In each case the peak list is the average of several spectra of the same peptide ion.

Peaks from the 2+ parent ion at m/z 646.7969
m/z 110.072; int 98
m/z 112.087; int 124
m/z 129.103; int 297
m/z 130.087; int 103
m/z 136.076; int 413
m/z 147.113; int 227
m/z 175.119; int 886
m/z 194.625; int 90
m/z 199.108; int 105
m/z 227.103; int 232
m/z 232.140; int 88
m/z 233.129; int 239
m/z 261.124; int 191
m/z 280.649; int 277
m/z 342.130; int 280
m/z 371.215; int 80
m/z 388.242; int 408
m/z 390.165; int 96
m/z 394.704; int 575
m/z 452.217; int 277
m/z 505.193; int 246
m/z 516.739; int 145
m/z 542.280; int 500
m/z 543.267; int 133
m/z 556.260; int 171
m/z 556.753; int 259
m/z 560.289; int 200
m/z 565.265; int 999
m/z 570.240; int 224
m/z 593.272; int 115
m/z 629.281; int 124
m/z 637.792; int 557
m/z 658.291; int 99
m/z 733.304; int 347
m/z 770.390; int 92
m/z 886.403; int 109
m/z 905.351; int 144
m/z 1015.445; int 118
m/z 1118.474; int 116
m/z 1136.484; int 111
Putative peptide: YPEDLDGDGRR (prob. 0.99)
Modified residues: none
Molecular formula: C53H81N17O21
Calculated monoisotopic mass: 1291.5793 Da
Share of listed intensity explained: 87%
Order taken from the database: L5-D6, G7-D8, G9-R10
Identified fragments:
* 175.119 = y1+
* 388.242 = y3+
* 560.289 = y5+
* 280.649 = y5++
* 394.704 = y7++
* 452.217 = y8++
* 516.739 = y9++
* 565.265 = y10++
* 261.124 = b2+
* 390.165 = b3+
* 505.193 = b4+
* 733.304 = b6+
* 905.351 = b8+
* 1118.474 = b10+
* 371.215 = y3-NH3+
* 542.280 = y5-H2O+
* 543.267 = y5-NH3+
* 658.291 = y6-NH3+
* 770.390 = y7-H2O+
* 886.403 = y8-NH3+
* 1015.445 = y9-NH3+
* 556.260 = y10-H2O++
* 556.753 = y10-NH3++
* 233.129 = a2+
* 637.792 = precursor-H2O++
* 199.108 = int. PE-CO
* 227.103 = int. PE
* 342.130 = int. PED
* 570.240 = int. PEDLD
* 112.087 = imm(R-NH3)
* 136.076 = imm(Y)

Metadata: Organism(s): Escherichia coli. Fragmentation by HCD.